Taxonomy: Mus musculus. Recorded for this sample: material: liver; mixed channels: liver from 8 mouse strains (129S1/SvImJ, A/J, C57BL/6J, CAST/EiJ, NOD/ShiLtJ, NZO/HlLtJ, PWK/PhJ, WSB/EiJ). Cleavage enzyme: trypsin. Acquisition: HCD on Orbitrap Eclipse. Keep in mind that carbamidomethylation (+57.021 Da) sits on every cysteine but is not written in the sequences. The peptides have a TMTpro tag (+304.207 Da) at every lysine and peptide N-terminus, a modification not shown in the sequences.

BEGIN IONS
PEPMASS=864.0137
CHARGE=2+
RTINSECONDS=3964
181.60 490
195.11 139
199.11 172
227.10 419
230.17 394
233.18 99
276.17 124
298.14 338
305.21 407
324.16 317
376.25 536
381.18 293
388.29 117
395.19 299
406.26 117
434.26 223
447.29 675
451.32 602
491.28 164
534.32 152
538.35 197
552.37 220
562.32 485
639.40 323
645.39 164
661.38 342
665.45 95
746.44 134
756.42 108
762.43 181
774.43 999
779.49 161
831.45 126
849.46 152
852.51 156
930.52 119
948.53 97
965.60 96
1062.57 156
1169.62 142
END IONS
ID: EGAVTSVNLTK
Confidence in the match: 0.99
Mass error: +0.4 ppm; Matched intensity: 37%; Bonds covered: 10 of 10; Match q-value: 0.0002; Observed mass: 1726.013 Da
Fragment matches:
y(1): 451.32
b(3): 562.32
intact tag: 305.21
b(4): 661.38
b(1): 434.26
y(2): 552.37
b(5): 762.43
b(2): 491.28
y(4): 779.49
b(8): 1062.57
a(3): 534.32
b(6): 849.46
b(6)-H2O: 831.45
b(7)-H2O: 930.52
a(1): 406.26
b(7): 948.53
y(6): 965.60
y(3): 665.45